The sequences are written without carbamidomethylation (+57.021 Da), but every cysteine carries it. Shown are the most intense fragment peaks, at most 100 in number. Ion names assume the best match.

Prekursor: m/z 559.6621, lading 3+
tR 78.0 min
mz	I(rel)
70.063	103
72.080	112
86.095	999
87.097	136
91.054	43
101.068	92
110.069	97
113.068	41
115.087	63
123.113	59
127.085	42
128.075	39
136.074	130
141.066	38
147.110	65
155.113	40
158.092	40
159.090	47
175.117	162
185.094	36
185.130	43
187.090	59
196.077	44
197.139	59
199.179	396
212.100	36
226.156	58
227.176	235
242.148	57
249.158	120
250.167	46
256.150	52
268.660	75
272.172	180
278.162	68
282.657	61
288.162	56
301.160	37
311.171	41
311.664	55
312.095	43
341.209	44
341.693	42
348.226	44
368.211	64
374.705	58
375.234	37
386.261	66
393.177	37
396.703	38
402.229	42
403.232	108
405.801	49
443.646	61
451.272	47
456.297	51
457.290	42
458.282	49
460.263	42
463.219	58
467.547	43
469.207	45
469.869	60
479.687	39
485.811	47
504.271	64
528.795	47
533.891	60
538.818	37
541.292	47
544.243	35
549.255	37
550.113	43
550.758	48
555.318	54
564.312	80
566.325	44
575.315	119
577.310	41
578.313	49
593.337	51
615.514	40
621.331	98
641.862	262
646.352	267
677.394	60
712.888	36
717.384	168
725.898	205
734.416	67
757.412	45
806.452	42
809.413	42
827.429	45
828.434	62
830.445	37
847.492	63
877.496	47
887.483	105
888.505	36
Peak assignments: 175.117 -> y(1) +R; 375.234 -> y(3) +TV; 504.271 -> y(4) +E; 575.315 -> y(5) +A; 288.162 -> y(5)²⁺; 646.352 -> y(6) +A; 717.384 -> y(7) +A; 887.483 -> y(9) +GL; 593.337 -> y(12)²⁺ +QGL; 641.862 -> y(13)²⁺ +P; 725.898 -> y(15)²⁺ +PA; 227.176 -> b(2) +II; 677.394 -> b(7); 847.492 -> b(9) +LG; 158.092 -> y(1)-NH3; 199.179 -> a(2); 185.130 -> internal LA; 242.148 -> internal GLA; 564.312 -> internal PAPQGL; 566.325 -> internal PQGLGL; 70.063 -> immonium P; 72.080 -> immonium V; 86.095 -> immonium L/I; 87.097 -> immonium L/I iso1
First choice: IIPAPQGLGLAAAETVR
Match probability: 0.99
Also possible: none found
Mods: none
Elemental formula: C75H129N21O22
Share of listed intensity explained: 48%
Bonds covered: 12 of 16
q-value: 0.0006
Residues whose order the peaks leave open: P3-A4, Q6-G7, T15-V16

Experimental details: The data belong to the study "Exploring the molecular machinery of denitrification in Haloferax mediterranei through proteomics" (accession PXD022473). Biological source: Haloferax mediterranei ATCC 33500. Sample conditions: strain: R-4 (ATCC 33500); material: membrane fraction (detergent micelles); genotype: wild type; treatment: anaerobic with 50 mM nitrate (denitrifying); time: 6 days anaerobic incubation; medium: 20% salt water with 0.5% yeast extract; extract: Triton X-100 solubilised membrane proteins; method: reversed-phase peptide LC, positive ESI QTOF, Auto MS/MS. The proteins had been digested by trypsin. Peptides were fragmented with CID.